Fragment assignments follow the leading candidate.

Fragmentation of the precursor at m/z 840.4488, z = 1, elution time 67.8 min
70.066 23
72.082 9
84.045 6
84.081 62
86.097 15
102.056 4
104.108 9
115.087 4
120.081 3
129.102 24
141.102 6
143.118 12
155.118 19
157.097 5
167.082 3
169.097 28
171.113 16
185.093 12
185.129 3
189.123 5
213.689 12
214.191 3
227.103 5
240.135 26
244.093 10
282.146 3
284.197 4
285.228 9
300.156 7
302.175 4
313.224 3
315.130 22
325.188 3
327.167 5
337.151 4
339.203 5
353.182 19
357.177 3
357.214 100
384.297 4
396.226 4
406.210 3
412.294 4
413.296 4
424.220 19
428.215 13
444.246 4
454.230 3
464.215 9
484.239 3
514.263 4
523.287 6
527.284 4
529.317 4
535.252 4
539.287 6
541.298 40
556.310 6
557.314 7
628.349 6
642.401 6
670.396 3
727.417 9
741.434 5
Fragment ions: imm P (70.066); imm V (72.082); imm E-H2O (84.045); imm L/I (86.097); imm E (102.056); a2 (143.118); b2 (171.113); y2 (189.123); internal PAA (240.135); internal PSP (282.146); b3 (300.156); internal SPAA (327.167); y4-H2O (339.203); internal PSPA (353.182); y4 (357.214); internal PSPAA (424.220); y5 (444.246); b5 (484.239); y6-H2O (523.287); y6 (541.298)
Putative peptide: GLEPSPAAV
ID confidence: 99%
Monoisotopic mass: 839.4389 Da; Mass error: +3.1 ppm; Intensity explained: 47%; Bond coverage: 5 of 8; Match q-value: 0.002; Protein match: Disco-interacting protein 2 homolog B (DIP2B, Q9P265); Protein positions: 5-13; Species: Homo sapiens; Residues whose order the peaks leave open: G1-L2, P6-A7, A8-V9

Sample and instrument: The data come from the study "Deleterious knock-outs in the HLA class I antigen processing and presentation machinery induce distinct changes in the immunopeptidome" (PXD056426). In terms of species, the sample is from Homo sapiens. Experimental condition: strain: HAP1; material: cultured cells; extract: HLA class I immunopeptides (W6/32 immunoprecipitation). Digestion enzyme: none used. Setup: Q Exactive HF, HCD.